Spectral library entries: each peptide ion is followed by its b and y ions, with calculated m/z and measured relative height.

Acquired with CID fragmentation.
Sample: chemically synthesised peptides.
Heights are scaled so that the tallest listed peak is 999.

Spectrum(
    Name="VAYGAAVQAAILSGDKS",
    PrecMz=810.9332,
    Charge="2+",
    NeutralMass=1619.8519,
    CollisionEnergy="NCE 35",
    peaks=[(334.176,28,"b3"),(349.172,28,"y3"),(391.198,56,"b4"),(406.193,197,"y4"),(462.235,113,"b5"),(493.225,549,"y5"),(495.267,14,"y10++"),(533.272,295,"b6"),(544.801,14,"y11++"),(580.320,70,"y12++"),(606.309,605,"y6"),(632.340,394,"b7"),(644.349,113,"y14++"),(719.393,605,"y7"),(725.880,535,"y15++"),(758.412,999,"b16++"),(760.399,324,"b8"),(761.399,281,"y16++"),(790.430,478,"y8"),(831.436,253,"b9"),(861.468,436,"y9"),(902.473,408,"b10"),(989.526,703,"y10"),(1015.557,633,"b11"),(1088.595,464,"y11"),(1128.641,563,"b12"),(1159.632,310,"y12"),(1215.673,183,"b13"),(1230.669,56,"y13"),(1272.695,28,"b14"),(1287.690,98,"y14"),(1387.722,113,"b15"),(1450.754,42,"y15")]
)

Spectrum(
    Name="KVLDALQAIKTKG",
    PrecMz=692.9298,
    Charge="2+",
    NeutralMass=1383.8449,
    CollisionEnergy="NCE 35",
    peaks=[(204.134,20,"y2"),(228.171,20,"b2"),(305.182,140,"y3"),(341.255,50,"b3"),(384.734,30,"b7++"),(433.277,240,"y4"),(456.282,999,"b4"),(465.293,20,"y9++"),(522.806,50,"y10++"),(527.319,250,"b5"),(540.842,20,"b10++"),(546.361,130,"y5"),(579.348,160,"y11++"),(591.366,150,"b11++"),(617.398,180,"y6"),(628.882,330,"y12++"),(640.403,180,"b6"),(655.414,979,"b12++"),(745.457,140,"y7"),(768.461,110,"b7"),(839.499,170,"b8"),(858.541,190,"y8"),(929.578,659,"y9"),(952.583,599,"b9"),(1044.605,210,"y10"),(1080.678,370,"b10"),(1157.689,280,"y11"),(1181.725,130,"b11"),(1256.757,80,"y12")]
)

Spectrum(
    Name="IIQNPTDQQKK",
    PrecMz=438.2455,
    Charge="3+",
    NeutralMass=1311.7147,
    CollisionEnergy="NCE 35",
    peaks=[(227.175,170,"b2"),(355.234,20,"b3"),(422.730,40,"y7++"),(479.751,150,"y8++"),(531.325,20,"y4"),(543.781,999,"y9++"),(583.812,10,"b10++"),(600.323,220,"y10++")]
)

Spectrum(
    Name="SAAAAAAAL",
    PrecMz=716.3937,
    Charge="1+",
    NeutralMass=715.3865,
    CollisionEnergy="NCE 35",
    peaks=[(372.188,40,"b5"),(416.250,20,"y5"),(443.225,140,"b6"),(487.287,20,"y6"),(514.262,490,"b7"),(558.325,20,"y7"),(585.299,999,"b8")]
)

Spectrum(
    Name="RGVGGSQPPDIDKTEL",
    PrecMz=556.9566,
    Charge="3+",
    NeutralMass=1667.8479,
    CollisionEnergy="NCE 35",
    peaks=[(313.198,40,"b3"),(321.670,20,"b7++"),(370.220,40,"b4"),(418.722,10,"b9++"),(427.241,10,"b5"),(476.236,10,"b10++"),(490.287,10,"y4"),(514.273,999,"b6"),(532.778,40,"b11++"),(605.314,20,"y5"),(642.332,370,"b7"),(654.339,20,"b13++"),(704.863,20,"b14++"),(769.384,320,"b15++"),(930.478,50,"y8"),(1027.531,30,"y9")]
)

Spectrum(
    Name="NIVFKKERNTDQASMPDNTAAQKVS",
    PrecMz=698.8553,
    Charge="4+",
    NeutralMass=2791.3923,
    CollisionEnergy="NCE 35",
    peaks=[(228.134,30,"b2"),(302.177,20,"y6++"),(327.203,40,"b3"),(333.213,50,"y3"),(352.701,10,"y7++"),(409.722,20,"y8++"),(449.246,30,"b11+++"),(461.272,60,"y4"),(508.306,20,"b8++"),(515.762,130,"y10++"),(532.309,370,"y5"),(544.622,40,"b14+++"),(581.282,30,"y11++"),(588.302,270,"b15+++"),(602.366,20,"b5"),(603.346,270,"y6"),(615.851,10,"b10++"),(620.653,20,"b16+++"),(658.995,80,"b17+++"),(673.365,490,"b11++"),(704.394,20,"y7"),(724.346,150,"y14++"),(730.461,509,"b6"),(737.394,20,"b12++"),(754.371,420,"b20+++"),(772.913,50,"b13++"),(778.050,100,"b21+++"),(816.429,110,"b14++"),(818.437,40,"y8"),(820.736,300,"b22+++"),(822.740,20,"y22+++"),(832.383,10,"y16++"),(855.762,20,"y23+++"),(859.504,20,"b7"),(863.434,809,"b23+++"),(881.949,829,"b15++"),(889.405,10,"y17++"),(893.457,10,"y24+++"),(896.457,999,"b24+++"),(933.464,20,"y9"),(967.455,10,"y18++"),(987.989,110,"b17++"),(1030.516,70,"y10"),(1031.977,40,"y19++"),(1045.010,170,"b18++"),(1096.024,60,"y20++"),(1131.053,20,"b20++"),(1230.695,20,"b10")]
)

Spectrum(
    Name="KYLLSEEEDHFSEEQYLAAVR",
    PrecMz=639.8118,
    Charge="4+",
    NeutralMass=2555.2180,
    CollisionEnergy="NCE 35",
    peaks=[(265.176,40,"y5++"),(274.187,50,"y2"),(345.224,210,"y3"),(346.708,80,"y6++"),(410.737,30,"y7++"),(416.262,819,"y4"),(432.229,10,"b7++"),(464.554,10,"b11+++"),(493.565,20,"b12+++"),(496.750,10,"b8++"),(518.334,20,"b4"),(522.251,20,"y13+++"),(529.346,420,"y5"),(536.579,10,"b13+++"),(554.264,10,"b9++"),(565.265,20,"y14+++"),(579.593,80,"b14+++"),(583.296,10,"y10++"),(605.366,10,"b5"),(608.280,20,"y15+++"),(622.793,190,"b10++"),(656.830,10,"y11++"),(676.634,669,"b16+++"),(692.409,280,"y6"),(696.328,30,"b11++"),(714.328,869,"b17+++"),(734.408,30,"b6"),(738.008,480,"b18+++"),(739.844,90,"b12++"),(755.694,10,"y19+++"),(761.687,190,"b19+++"),(794.709,50,"b20+++"),(804.365,230,"b13++"),(810.048,30,"y20+++"),(820.468,20,"y7"),(863.451,10,"b7"),(868.886,260,"b14++"),(932.915,999,"b15++"),(1014.447,869,"b16++"),(1070.989,40,"b17++"),(1106.508,20,"b18++"),(1142.026,10,"b19++")]
)

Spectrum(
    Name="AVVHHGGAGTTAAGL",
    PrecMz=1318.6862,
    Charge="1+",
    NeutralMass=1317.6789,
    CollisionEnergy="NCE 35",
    peaks=[(407.240,30,"b4"),(544.299,260,"b5"),(601.320,140,"b6"),(658.342,70,"b7"),(718.373,40,"y9"),(729.379,250,"b8"),(775.394,120,"y10"),(786.401,120,"b9"),(887.448,80,"b10"),(912.453,909,"y11"),(988.496,70,"b11"),(1049.512,619,"y12"),(1059.533,490,"b12"),(1130.570,999,"b13"),(1148.581,300,"y13"),(1187.592,380,"b14"),(1247.649,20,"y14")]
)

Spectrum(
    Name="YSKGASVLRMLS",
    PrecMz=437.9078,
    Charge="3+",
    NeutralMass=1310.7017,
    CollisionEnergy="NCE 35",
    peaks=[(219.134,45,"y2"),(297.648,30,"b6++"),(310.183,119,"y5++"),(347.182,119,"b7++"),(350.174,45,"y3"),(359.718,89,"y6++"),(379.198,15,"b3"),(403.234,358,"y7++"),(481.775,149,"b9++"),(506.276,179,"y4"),(507.256,75,"b5"),(531.310,30,"y10++"),(547.295,492,"b10++"),(574.826,104,"y11++"),(594.288,164,"b6"),(603.837,999,"b11++"),(619.360,373,"y5"),(693.357,149,"b7"),(718.428,15,"y6")]
)

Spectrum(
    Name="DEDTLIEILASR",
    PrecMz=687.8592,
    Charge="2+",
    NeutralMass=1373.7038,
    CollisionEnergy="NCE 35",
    peaks=[(245.077,90,"b2"),(262.151,220,"y2"),(333.188,629,"y3"),(360.104,70,"b3"),(446.272,440,"y4"),(457.787,10,"y8++"),(461.151,140,"b4"),(559.356,370,"y5"),(565.824,10,"y10++"),(574.235,509,"b5"),(630.346,70,"y11++"),(687.320,60,"b6"),(801.483,999,"y7"),(816.362,260,"b7"),(914.567,340,"y8"),(929.446,350,"b8"),(1015.615,80,"y9"),(1042.530,759,"b9"),(1113.567,360,"b10"),(1130.642,120,"y10"),(1200.599,80,"b11")]
)

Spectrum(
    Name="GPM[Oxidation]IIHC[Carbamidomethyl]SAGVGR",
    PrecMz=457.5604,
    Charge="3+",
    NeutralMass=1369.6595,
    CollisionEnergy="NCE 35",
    peaks=[(155.081,50,"b2"),(175.119,30,"y1"),(230.137,10,"y5++"),(232.140,110,"y2"),(302.117,110,"b3"),(331.209,70,"y3"),(333.176,130,"b6++"),(353.669,190,"y7++"),(388.230,769,"y4"),(413.191,280,"b7++"),(415.201,170,"b4"),(422.198,999,"y8++"),(459.267,20,"y5"),(478.740,559,"y9++"),(492.225,170,"b9++"),(520.736,20,"b10++"),(528.285,160,"b5"),(535.282,619,"y10++"),(546.299,310,"y6"),(570.270,40,"b11++"),(598.781,20,"b12++"),(608.800,759,"y11++"),(657.326,20,"y12++"),(665.344,160,"b6"),(706.330,300,"y7"),(843.389,40,"y8")]
)

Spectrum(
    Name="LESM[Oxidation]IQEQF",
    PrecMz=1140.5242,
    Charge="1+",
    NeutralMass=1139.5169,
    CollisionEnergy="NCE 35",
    peaks=[(330.166,20,"b3"),(423.187,40,"y3"),(477.201,70,"b4"),(551.246,150,"y4"),(590.285,150,"b5"),(664.330,90,"y5"),(718.344,350,"b6"),(811.365,110,"y6"),(847.387,579,"b7"),(898.398,260,"y7"),(975.445,999,"b8")]
)